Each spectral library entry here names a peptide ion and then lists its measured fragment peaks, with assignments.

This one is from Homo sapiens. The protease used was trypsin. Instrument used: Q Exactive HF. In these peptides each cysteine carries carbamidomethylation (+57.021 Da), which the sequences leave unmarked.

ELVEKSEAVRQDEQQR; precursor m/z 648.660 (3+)
801.897|999 (y13²⁺)
673.326|915 (y11²⁺)
215.139|831 (a2)
851.426|609 (y14²⁺)
642.995|603 (parent-NH3³⁺)
737.378|603 (y12²⁺)
642.663|401 (parent-H2O³⁺)
243.134|394 (b2)
129.103|271
560.280|191 (y4)
565.282|185 (y9²⁺)
567.950|176
240.133|163
491.919|93
792.879|87 (y13-H2O²⁺)
306.024|84
175.119|81 (y1)
197.128|78
629.813|72 (y10²⁺)
229.117|72 (VE internal)
225.122|69 (b2-H2O)
529.258|67
431.237|63 (y3)
535.267|52
605.650|49 (y15³⁺)
342.197|49 (b3)
636.995|49
185.164|48
801.744|47
803.364|46 (y6)
209.367|46
1075.355|45
333.651|45
161.881|44
630.296|43
462.045|43
194.958|42
137.587|39
229.090|39
201.306|38
201.122|38 (VE-CO internal)
111.814|37
125.669|36
118.001|35
127.867|34
Certainty: 90%

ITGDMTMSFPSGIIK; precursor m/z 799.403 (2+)
614.382|999 (y6)
306.022|698
274.103|651 (TGD internal)
215.139|641 (b2)
979.522|584 (y9)
848.480|415 (y8)
1080.568|385 (y10)
120.081|351 (imm. F)
187.144|331 (a2)
129.102|230 (y1-H2O)
260.194|210 (y2)
535.767|205
912.486|194
387.185|193 (b4)
405.149|189
103.068|175
926.421|174
196.421|165
309.934|160
Certainty: 99%

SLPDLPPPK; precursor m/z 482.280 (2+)
129.102|999 (y1-H2O)
205.072|978
352.140|850
173.129|795 (a2)
120.081|760
380.134|757
451.173|723
294.181|715
147.112|634 (y1)
438.271|587 (y4)
130.087|482 (y1-NH3)
233.067|468
382.221|433 (y7²⁺)
110.072|320
763.430|309 (y7)
143.082|297
201.123|260 (b2)
213.087|259
341.218|256 (y3)
175.119|247
565.295|245
183.113|232 (b2-H2O)
191.085|205
522.209|197
405.213|128
666.385|113 (y6)
651.247|97
244.166|92 (y2)
623.255|90
551.359|90 (y5)
423.225|89 (PDLP internal)
136.076|86
494.268|85
669.338|82
458.718|81
276.168|79
272.124|78
148.051|76
326.172|75 (LPD internal)
712.364|69
795.316|61
249.122|59
474.247|59
520.271|59
277.114|57
381.142|56
102.056|56
115.087|51
142.456|48
Certainty: 99%